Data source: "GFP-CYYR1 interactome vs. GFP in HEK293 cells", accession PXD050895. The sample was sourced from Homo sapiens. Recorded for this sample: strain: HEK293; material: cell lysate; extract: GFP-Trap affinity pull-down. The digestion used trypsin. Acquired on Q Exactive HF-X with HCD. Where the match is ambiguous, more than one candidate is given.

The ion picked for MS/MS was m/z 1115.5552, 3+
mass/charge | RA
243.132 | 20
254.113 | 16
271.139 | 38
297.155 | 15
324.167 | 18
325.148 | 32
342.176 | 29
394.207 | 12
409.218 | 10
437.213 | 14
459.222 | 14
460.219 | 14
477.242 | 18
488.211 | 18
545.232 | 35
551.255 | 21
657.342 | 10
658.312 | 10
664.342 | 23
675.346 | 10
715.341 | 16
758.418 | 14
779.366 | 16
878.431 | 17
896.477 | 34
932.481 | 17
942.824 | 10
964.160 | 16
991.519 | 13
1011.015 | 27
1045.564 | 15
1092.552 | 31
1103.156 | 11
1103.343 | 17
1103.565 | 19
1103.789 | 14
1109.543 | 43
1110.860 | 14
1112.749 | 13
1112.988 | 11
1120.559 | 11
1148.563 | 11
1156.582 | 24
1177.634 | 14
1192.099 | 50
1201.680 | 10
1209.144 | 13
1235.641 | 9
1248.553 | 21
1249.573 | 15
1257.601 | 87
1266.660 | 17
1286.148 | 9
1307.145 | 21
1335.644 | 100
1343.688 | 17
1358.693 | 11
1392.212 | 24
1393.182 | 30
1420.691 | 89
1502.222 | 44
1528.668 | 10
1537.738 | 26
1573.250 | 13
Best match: QAAAYGLGVMAQYGGDNYRPFCTEALPLLVR - good
Modified residues: none
Calculated mass: 3343.6482 Da
Error: -1.3 ppm
Intensity explained: 59%
Bonds covered: 12 of 30
Source protein: Importin-5 (IPO5, O00410)
Protein positions: 923-953
Taxon: Homo sapiens
Precursor neutral mass: 3343.644 Da
Annotated peaks:
254.11	b3-NH3
271.14	b3
324.17	b4-H2O
325.15	b4-NH3
342.18	b4
488.21	b5-NH3
545.23	b6-NH3
657.34	b7-H2O
658.31	b7-NH3
675.35	b7
715.34	b8-NH3
896.48	y15++
1011.02	y18++
1092.55	y19++
1109.54	prec-H2O+++
1156.58	y20++
1192.10	y21++
1257.60	y22++
1307.15	y23++
1335.64	y24++
1392.21	y25++
1420.69	y26++
1502.22	y27++
1537.74	y28++